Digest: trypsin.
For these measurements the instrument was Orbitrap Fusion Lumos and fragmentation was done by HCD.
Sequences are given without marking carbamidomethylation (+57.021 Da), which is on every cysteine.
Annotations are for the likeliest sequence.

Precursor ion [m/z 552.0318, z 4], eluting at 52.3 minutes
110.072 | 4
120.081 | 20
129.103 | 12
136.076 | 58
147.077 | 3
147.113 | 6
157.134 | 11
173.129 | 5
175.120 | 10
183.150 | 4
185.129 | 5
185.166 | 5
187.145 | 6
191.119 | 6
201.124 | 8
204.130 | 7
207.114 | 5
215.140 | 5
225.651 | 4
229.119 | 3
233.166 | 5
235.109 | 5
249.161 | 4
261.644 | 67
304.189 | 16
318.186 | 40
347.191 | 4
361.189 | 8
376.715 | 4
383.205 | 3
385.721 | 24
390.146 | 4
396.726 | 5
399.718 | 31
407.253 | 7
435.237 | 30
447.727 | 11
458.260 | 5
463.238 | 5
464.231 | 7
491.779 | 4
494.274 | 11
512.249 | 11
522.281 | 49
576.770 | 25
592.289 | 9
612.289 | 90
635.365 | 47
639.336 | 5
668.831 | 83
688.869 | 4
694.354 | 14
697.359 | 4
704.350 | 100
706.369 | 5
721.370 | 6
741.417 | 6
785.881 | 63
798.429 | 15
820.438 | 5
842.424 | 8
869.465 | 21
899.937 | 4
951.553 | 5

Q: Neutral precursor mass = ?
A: With 1.00728 as the proton mass, (m/z − 1.00728) × 4 = 2204.098 Da.

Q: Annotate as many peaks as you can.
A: 175.120 is y1, 494.274 is y4, 383.205 is y6^2, 447.727 is y7^2, 512.249 is y8^2, 576.770 is y9^2, 612.289 is y10^2, 668.831 is y11^2, 704.350 is y12^2, 785.881 is y13^2, 842.424 is y14^2, 899.937 is y15^2, 407.253 is b3, 204.130 is b3^2, 522.281 is b4, 261.644 is b4^2, 635.365 is b5, 318.186 is b5^2, 798.429 is b6, 399.718 is b6^2, 869.465 is b7, 435.237 is b7^2, 491.779 is b8^2, 157.134 is int AL-28, 185.129 is int AL, 201.124 is int DL-28, 207.114 is int YA-28, 229.119 is int DL, 235.109 is int YA, 110.072 is H immonium, 120.081 is F immonium, 136.076 is Y immonium

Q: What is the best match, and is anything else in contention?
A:
1. RIHDLYALAEEERDFATR (99%)

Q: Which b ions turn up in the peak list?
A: b3, b4, b5, b6, b7 and b8.